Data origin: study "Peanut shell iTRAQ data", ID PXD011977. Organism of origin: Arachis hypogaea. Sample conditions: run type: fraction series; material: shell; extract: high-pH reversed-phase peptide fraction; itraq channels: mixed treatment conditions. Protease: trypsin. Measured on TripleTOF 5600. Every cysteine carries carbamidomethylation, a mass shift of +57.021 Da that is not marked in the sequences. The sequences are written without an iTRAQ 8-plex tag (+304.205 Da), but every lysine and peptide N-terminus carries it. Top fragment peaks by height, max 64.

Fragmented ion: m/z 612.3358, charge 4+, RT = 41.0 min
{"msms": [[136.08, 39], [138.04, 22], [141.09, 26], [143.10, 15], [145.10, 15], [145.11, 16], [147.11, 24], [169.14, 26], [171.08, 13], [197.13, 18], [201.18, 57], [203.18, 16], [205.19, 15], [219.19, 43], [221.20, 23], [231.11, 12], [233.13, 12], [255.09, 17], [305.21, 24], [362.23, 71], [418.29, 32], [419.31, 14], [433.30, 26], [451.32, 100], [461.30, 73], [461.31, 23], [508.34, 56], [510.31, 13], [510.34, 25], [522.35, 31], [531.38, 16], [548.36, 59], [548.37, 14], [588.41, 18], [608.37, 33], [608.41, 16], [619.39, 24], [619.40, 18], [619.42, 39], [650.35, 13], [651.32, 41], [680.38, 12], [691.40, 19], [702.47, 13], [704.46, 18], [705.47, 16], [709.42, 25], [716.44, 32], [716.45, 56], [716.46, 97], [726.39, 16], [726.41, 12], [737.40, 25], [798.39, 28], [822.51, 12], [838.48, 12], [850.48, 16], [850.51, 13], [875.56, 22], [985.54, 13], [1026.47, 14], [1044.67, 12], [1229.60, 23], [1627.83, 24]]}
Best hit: GVFTFEDEITSTVPPAK - confident, 99%
Modified residues: only the fixed ones
Monoisotopic mass: 2445.3253 Da
Precursor error: -4.6 ppm
Matched intensity: 34%
Backbone bonds with an ion: 10 of 16
Protein: Ara h 8 allergen (Q6VT83)
Protein positions: 2-18
Precursor neutral mass: 2445.314 Da
Order taken from the database: F5-E6, D7-E8, I9-V13
Annotated peaks: y1 (451.32), y2 (522.35), y3 (619.42), y4 (716.46), b1 (362.23), b2 (461.30), b3 (608.37), b4 (709.42), b6 (985.54), b8 (1229.60), b4-H2O (691.40), b5-H2O (838.48), a2 (433.30), cleaved tag (305.21)